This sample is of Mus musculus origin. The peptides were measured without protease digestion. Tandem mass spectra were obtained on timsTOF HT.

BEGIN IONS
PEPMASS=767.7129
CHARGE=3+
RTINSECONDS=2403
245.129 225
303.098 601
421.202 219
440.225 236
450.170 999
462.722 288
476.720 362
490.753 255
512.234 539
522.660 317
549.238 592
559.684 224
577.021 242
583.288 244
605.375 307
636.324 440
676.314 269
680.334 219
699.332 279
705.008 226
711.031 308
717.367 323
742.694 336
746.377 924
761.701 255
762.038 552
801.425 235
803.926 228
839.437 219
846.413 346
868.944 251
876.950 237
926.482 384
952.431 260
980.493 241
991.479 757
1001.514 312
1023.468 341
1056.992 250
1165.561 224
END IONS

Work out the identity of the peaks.
303.098: b2, 440.225: y8^2, 450.170: b3, 476.720: b7^2, 490.753: y9^2, 512.234: b8^2, 549.238: b4, 583.288: y12^2, 636.324: y6, 746.377: precursor-CH4SO^3, 761.701: precursor-H2O^3, 762.038: precursor-NH3^3, 876.950: y17^2, 926.482: y18^2, 952.431: b7, 980.493: y9, 991.479: b18^2, 1023.468: b8, 1056.992: b19^2, 1165.561: y12

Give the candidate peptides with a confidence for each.
[Acetyl]-MEFVM[Oxidation]KQALGGATKDMGKMLG
Certainty: confident

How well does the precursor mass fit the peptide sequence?
Compared with the calculated m/z (767.7085), the error amounts to +5.7 ppm.